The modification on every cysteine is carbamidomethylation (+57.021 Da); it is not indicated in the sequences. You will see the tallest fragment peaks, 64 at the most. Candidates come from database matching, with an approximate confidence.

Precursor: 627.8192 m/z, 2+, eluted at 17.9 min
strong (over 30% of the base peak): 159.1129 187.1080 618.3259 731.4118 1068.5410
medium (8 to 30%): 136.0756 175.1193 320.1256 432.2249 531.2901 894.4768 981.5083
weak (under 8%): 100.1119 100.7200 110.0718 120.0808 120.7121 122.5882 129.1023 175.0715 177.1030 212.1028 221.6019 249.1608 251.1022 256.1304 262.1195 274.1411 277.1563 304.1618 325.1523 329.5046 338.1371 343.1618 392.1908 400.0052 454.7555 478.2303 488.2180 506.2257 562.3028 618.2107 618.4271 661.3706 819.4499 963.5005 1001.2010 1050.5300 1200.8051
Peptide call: SVSSYISVQER - 99%
Formula: C53H87N15O20
Error: -1.1 ppm
Protein: Nuclear pore complex protein Nup153 (ranbp2.L, A0A8J1MB46)
Protein positions: 48-58
Organism: Xenopus laevis
Precursor neutral mass: 1253.624 Da
Order not fixed by the main ion series: S1-V2
Peak labels: 136.08 [imm(Y)] | 159.11 [a2] | 175.07 [int(SS)] | 175.12 [y1] | 187.11 [b2] | 249.16 [int(YI-CO)] | 256.13 [b3-H2O] | 274.14 [b3] | 277.16 [int(YI)] | 304.16 [y2] | 320.13 [int(SSY-H2O)] | 338.14 [int(SSY)] | 343.16 [b4-H2O] | 432.22 [y3] | 506.23 [b5-H2O] | 531.29 [y4] | 618.33 [y5] | 731.41 [y6] | 894.48 [y7] | 963.50 [y8-H2O] | 981.51 [y8] | 1050.53 [y9-H2O] | 1068.54 [y9]

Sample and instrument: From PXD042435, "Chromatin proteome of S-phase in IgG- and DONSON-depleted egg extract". Sample origin: Xenopus laevis. Sample conditions: material: egg extract replicating chromatin; fraction: band 02. Digestion protease: trypsin. Instrument of acquisition: Orbitrap Fusion Lumos.